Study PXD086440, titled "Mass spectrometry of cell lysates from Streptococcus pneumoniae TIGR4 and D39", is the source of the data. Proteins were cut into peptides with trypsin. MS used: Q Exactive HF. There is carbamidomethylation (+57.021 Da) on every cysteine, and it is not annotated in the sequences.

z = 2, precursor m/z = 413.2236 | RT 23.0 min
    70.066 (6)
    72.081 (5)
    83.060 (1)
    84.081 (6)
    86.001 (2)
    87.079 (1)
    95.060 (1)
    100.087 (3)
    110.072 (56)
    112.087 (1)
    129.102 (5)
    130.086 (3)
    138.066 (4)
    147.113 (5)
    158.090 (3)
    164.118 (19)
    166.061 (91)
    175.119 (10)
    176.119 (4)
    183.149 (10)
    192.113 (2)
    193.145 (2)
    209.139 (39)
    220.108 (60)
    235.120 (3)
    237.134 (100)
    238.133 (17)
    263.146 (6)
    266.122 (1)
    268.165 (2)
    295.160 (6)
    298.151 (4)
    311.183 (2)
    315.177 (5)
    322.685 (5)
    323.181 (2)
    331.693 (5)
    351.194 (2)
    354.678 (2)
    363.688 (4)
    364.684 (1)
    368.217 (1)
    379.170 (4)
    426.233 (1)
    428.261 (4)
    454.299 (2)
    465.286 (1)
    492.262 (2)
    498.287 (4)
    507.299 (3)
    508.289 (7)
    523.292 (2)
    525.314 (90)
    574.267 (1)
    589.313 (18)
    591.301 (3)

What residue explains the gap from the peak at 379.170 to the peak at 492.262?
Taking the difference yields 113.092, in agreement with leucine or isoleucine (L/I), residue mass 113.084.

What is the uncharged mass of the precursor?
Computed: 824.433 Da. Method: (m/z − 1.00728) × 2.

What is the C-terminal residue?
Arginine, written R.

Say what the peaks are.
70.066 (P immonium) | 72.081 (V immonium) | 110.072 (H immonium) | 112.087 (R-NH3 immonium) | 158.090 (y1-NH3) | 175.119 (y1) | 209.139 (a2) | 237.134 (b2) | 268.165 (PIG internal) | 295.160 (y5++) | 315.177 (y3-CH4SO) | 331.693 (y6-CH4SO++) | 363.688 (y6++) | 379.170 (y3) | 428.261 (y4-CH4SO) | 492.262 (y4) | 525.314 (y5-CH4SO) | 589.313 (y5)

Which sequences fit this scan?
VHPIGM(ox)R, probability 0.99

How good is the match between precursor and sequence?
-0.1 ppm, based on a calculated m/z of 413.2236.